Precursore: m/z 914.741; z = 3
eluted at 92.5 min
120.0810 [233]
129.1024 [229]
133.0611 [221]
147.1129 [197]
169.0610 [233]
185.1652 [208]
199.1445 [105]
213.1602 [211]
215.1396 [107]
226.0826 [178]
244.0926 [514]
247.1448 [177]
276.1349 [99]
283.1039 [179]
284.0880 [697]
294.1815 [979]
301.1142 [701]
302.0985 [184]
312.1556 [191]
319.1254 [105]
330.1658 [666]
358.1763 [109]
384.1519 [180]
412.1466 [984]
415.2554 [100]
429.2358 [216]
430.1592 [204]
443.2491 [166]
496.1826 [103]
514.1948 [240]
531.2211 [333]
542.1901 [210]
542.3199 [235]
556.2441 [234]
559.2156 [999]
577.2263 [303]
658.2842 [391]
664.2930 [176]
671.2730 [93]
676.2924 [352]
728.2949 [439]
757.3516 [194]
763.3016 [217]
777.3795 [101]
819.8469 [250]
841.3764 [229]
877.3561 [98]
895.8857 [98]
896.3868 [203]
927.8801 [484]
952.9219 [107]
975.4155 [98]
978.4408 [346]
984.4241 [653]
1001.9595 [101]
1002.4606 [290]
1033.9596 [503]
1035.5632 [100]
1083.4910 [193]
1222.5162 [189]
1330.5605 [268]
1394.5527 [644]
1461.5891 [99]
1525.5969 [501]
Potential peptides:
#1 EGDQFVVLTDIMGDEDHLGDM[+15.9949]DFK [90%]
Molecular formula: C117H176N28O44S2; Theoretical neutral mass: 2741.1837 Da; Share of listed intensity explained: 85%; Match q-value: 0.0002; Taxon: Candidatus Thiodictyon; Precursor neutral mass: 2741.201 Da; Stretches of unproven order: E1-D3, G13-D14, E15-D16, M21-D22
Peaks accounted for:
* 147.1129 = y1
* 294.1815 = y2
* 556.2441 = y4
* 671.2730 = y5
* 728.2949 = y6
* 841.3764 = y7
* 978.4408 = y8
* 1222.5162 = y10
* 1394.5527 = y12
* 1525.5969 = y13
* 763.3016 = y13^2
* 819.8469 = y14^2
* 877.3561 = y15^2
* 927.8801 = y16^2
* 984.4241 = y17^2
* 1033.9596 = y18^2
* 1083.4910 = y19^2
* 302.0985 = b3
* 430.1592 = b4
* 577.2263 = b5
* 676.2924 = b6
* 129.1024 = y1-H2O
* 664.2930 = y6-CH4SO
* 777.3795 = y7-CH4SO
* 1330.5605 = y12-CH4SO
* 1461.5891 = y13-CH4SO
* 895.8857 = y16-CH4SO^2
* 975.4155 = y17-H2O^2
* 1001.9595 = y18-CH4SO^2
* 169.0610 = b2-H2O
* 284.0880 = b3-H2O
* 412.1466 = b4-H2O
* 559.2156 = b5-H2O
* 658.2842 = b6-H2O
* 757.3516 = b7-H2O
* 185.1652 = int(VL-CO)
* 199.1445 = int(VV)
* 213.1602 = int(VL)
* 215.1396 = int(LT)
* 244.0926 = int(DQ)
* 247.1448 = int(FV)
* 276.1349 = int(QF)
* 301.1142 = int(GDQ)
* 312.1556 = int(LTD-H2O)
* 330.1658 = int(LTD)
* 429.2358 = int(VLTD)
* 443.2491 = int(LTDI)
* 120.0810 = imm(F)
* 896.3868 = y16-CH4SO^2 M+1

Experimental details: Species sampled: Candidatus Thiodictyon syntrophicum str. Cad16. Conditions of this sample: strain: Cad16T; genome: GCA_002813775.1; material: cells from in situ dialysis bag culture; medium: autotrophic Pfennig's medium II; setting: Lake Cadagno chemocline, in situ. The proteins underwent trypsin digestion. MS instrument: Q Exactive | fragmentation: HCD.